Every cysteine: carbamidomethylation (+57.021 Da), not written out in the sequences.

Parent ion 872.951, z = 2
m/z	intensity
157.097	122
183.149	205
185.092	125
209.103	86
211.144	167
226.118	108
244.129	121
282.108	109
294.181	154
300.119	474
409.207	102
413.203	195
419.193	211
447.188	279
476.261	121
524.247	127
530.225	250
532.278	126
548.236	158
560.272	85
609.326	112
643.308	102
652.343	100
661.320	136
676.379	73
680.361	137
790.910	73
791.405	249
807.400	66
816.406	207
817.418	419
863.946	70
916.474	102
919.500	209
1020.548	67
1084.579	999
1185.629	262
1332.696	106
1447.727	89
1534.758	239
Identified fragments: {"int(PS-CO)": 157.097, "a2": 183.149, "int(PS)": 185.092, "int(HA)": 209.103, "b2": 211.144, "int(DK)": 244.129, "int(PSD-H2O)": 282.108, "y2": 294.181, "int(PSD)": 300.119, "y3": 409.207, "b4": 413.203, "int(PSDF)": 447.188, "int(PAVHA)": 476.261, "a5": 532.278, "int(PSDFT)": 548.236, "b5": 560.272, "y5": 609.326, "b6-H2O": 643.308, "b6": 661.320, "y6": 680.361, "y15-H2O^2+": 807.400, "y15^2+": 816.406, "y7": 817.418, "parent-H2O^2+": 863.946, "y10": 1084.579, "y11": 1185.629, "y12": 1332.696, "y13": 1447.727, "y14": 1534.758}
Sequence: LPSDFTPAVHASLDKF - confident
PTMs: none; Theoretical neutral mass: 1743.8832 Da; Bond coverage: 11 of 15; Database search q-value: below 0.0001; Order not fixed by the main ion series: P7-V9, S12-L13, K15-F16

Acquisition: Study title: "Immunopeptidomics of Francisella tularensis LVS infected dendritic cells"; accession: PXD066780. No protease digestion was performed before the peptides were measured. The mass spectrometer was Q Exactive.